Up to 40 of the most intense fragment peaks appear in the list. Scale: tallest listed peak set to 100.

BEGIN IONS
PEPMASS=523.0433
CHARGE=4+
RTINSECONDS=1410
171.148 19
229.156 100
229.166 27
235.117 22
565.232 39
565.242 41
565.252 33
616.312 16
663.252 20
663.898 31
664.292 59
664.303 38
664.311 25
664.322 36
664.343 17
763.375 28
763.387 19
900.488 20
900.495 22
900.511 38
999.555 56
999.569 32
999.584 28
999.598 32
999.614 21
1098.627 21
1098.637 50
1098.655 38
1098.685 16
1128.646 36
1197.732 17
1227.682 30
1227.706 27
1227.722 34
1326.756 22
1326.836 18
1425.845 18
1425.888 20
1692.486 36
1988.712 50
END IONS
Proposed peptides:
1. HPDGSAVVVVLNRSSKDVPL (prob. 0.90)
PTMs: none; Calculated mass: 2088.1328 Da; Share of listed intensity explained: 30%; Bonds covered: 7 of 19; From protein: Lysosomal acid glucosylceramidase (GBA1, P04062); Organism: Homo sapiens; Measured neutral mass: 2088.144 Da
Annotated peaks: 229.156: y2 | 1128.646: y10 | 1227.706: y11 | 1326.756: y12 | 663.898: y12 2+ | 1425.845: y13 | 235.117: b2 | 565.232: b6 | 664.303: b7 | 763.375: b8 | 664.343: b13-NH3 2+

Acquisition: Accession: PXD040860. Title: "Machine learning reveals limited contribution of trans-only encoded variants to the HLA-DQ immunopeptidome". Biological source: Homo sapiens. Conditions of this sample: run type: fraction series; strain: IHW09063; material: HLA-homozygous B lymphoblastoid cells; medium: RPMI with 15% fetal bovine serum and sodium pyruvate; extract: HLA-DQ-bound peptides (SPVL3 antibody affinity eluate); fraction: RP-HPLC fraction 22. Keep in mind that nobody digested this sample with a protease before measuring it. Measured on TripleTOF 5600.